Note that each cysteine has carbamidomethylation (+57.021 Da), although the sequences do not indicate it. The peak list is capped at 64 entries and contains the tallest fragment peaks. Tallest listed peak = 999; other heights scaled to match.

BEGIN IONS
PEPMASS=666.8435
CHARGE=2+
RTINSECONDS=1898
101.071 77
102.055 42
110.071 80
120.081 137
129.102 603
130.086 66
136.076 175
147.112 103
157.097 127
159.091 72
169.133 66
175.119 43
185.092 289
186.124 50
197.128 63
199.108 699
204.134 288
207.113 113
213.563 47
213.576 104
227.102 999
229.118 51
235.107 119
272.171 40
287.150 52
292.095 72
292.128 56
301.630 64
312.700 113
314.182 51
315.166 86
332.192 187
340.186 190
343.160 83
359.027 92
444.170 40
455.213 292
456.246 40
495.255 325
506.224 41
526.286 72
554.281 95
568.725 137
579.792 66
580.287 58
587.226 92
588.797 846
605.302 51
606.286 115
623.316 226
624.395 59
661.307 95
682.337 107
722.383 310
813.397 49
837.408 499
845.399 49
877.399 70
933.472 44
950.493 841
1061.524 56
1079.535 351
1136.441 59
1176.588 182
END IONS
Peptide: GVPELDVQYQGK
Assignment confidence: 0.99
Modifications: none
Calculated monoisotopic mass: 1331.6721 Da
Error: +0.2 ppm
Matched intensity: 79%
Bond coverage: 10 of 11
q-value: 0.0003
Neutral mass: 1331.672 Da
Residues the ladder does not order: G1-V2
Identified fragments: int(PE) (227.102), y10++ (588.797), y8 (950.493), int(PE-CO) (199.108), a2 (129.102), y7 (837.408), y9 (1079.535), y4 (495.255), y6 (722.383), int(PELD) (455.213), y2 (204.134), y5 (623.316), int(PEL) (340.186), y3 (332.192), y10 (1176.588), immonium Y (136.076), b2 (157.097), y5-NH3 (606.286), int(PELDVQ) (682.337), y1 (147.112), int(PELDV) (554.281), y3-NH3 (315.166), int(DVQ) (343.160), immonium Q (101.071), int(VP-CO) (169.133), y1-NH3 (130.086), y10-H2O++ (579.792), int(VP) (197.128), y10-NH3++ (580.287), y9-H2O (1061.524), int(QY) (292.128), y3-H2O (314.182), int(LD) (229.118), y2-H2O (186.124), y8-NH3 (933.472), immonium E (102.055), int(DVQY) (506.224), int(LDVQ) (456.246)

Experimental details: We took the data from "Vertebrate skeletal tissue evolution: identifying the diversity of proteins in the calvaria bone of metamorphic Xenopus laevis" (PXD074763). The specimen is from Xenopus laevis. Sample conditions: material: calvaria bone (frontoparietal); time: stage NF60 (metamorphic tadpole). Cleaved with trypsin. Instrument and fragmentation method: Q Exactive HF-X, HCD.